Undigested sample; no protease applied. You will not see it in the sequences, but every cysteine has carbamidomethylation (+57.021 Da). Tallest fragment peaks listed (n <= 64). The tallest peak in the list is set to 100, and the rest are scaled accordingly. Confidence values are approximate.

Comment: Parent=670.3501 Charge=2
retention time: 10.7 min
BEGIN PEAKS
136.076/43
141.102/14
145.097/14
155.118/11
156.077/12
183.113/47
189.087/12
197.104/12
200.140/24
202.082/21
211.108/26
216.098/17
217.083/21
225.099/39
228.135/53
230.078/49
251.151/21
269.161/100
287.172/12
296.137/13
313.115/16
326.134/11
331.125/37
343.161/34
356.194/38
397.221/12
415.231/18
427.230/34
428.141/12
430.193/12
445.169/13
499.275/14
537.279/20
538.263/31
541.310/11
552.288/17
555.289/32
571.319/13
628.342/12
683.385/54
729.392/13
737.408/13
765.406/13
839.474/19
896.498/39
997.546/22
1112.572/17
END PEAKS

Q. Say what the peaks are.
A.
y2	269.161
y3	356.194
y4	427.230
y5	555.289
y6	683.385
y8	839.474
y9	896.498
y10	997.546
y10^2	499.275
y11	1112.572
b2	228.135
b3	343.161
y2-18	251.151
y5-18	537.279
y5-17	538.263
b2-17	211.108
b3-17	326.134
a2	200.140
internal-DT-28	189.087
internal-SH-28	197.104
internal-ND-28	202.082
internal-TGG	216.098
internal-DT	217.083
internal-SH	225.099
internal-ND	230.078
internal-ASH	296.137
internal-NDT-18	313.115
internal-NDT	331.125
internal-KQAS	415.231

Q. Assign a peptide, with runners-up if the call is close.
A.
1. INDTGGVKQASHL 99%

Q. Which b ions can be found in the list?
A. b2 and b3.